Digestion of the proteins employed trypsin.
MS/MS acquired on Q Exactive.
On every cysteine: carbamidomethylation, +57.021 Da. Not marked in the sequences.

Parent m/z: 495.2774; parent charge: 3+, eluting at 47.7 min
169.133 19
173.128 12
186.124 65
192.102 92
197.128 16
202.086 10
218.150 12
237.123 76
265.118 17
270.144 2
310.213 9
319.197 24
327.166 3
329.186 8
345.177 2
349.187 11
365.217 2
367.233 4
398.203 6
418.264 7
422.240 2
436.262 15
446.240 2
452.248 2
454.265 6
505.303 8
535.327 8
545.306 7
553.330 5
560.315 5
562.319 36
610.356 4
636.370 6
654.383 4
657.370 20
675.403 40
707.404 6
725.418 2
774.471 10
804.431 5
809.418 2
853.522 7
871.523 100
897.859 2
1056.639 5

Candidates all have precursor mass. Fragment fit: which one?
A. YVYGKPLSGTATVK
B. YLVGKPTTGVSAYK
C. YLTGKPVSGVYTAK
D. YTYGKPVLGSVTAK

Option: D; peptide: YTYGKPVLGSVTAK. A count of matched b and y ions gives 1 for A, 0 for B, 3 for C and 13 for D.

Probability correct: 99%
Labelled peaks:
- internal PV-28, 169.133
- internal GK, 186.124
- internal PV, 197.128
- y2, 218.150
- a2, 237.123
- b2, 265.118
- internal PVL, 310.213
- y3, 319.197
- internal GSVT, 345.177
- internal YGK, 349.187
- internal PVLG, 367.233
- y4, 418.264
- y9^2, 436.262
- internal YGKP, 446.240
- internal PVLGS, 454.265
- y5, 505.303
- internal PVLGSV, 553.330
- y6, 562.319
- y12^2, 610.356
- y7, 675.403
- y8, 774.471
- b7, 809.418
- y9, 871.523
- y11, 1056.639